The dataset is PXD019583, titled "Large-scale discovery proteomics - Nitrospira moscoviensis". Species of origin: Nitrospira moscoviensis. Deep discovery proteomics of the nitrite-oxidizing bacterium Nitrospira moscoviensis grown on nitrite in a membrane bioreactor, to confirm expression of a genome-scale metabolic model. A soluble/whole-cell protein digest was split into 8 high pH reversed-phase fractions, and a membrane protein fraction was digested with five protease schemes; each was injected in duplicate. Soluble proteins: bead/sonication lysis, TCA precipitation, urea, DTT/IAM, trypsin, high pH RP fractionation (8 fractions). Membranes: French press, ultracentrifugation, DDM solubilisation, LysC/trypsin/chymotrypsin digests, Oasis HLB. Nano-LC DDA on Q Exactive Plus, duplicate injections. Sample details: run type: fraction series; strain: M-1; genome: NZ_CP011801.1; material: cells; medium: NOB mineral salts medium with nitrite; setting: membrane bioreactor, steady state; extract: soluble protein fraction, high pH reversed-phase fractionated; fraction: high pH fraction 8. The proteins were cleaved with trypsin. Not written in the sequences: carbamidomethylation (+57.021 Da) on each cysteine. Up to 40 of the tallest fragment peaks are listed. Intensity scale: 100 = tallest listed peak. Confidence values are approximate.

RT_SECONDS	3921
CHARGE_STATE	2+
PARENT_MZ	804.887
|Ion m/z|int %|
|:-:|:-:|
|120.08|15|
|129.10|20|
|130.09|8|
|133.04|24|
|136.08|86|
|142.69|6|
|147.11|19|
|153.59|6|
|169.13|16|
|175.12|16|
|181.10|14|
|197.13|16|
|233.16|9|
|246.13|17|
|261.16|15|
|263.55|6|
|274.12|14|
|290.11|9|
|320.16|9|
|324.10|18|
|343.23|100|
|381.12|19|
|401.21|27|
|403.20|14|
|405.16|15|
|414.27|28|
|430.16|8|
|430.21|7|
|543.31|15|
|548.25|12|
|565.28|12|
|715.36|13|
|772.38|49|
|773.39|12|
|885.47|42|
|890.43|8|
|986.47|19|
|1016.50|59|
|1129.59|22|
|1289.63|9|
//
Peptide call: VGYCLMIGGDEAPVK (very high)
Molecular formula: C70H113N17O22S2
Intensity explained: 74%
Bond coverage: 10 of 14
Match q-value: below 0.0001
From protein: 6-phosphogluconate dehydrogenase (Decarboxylating) (gnd, A0A0K2GAZ1)
Order taken from the database: V1-Y3, G9-D10, P13-V14
Fragment matches: y3 = 343.23, imm. Y = 136.08, y10 = 1016.50, y8 = 772.38, y9 = 885.47, y4 = 414.27, imm. C(cam) = 133.04, y11 = 1129.59, a2 = 129.10, y1 = 147.11, int(GYC) = 381.12, int(YC) = 324.10, int(CL-CO) = 246.13, int(PV-CO) = 169.13, int(PV) = 197.13, y5 = 543.31, int(CLM) = 405.16, int(CL) = 274.12, y7 = 715.36, b3 = 320.16, y12 = 1289.63, y1-NH3 = 130.09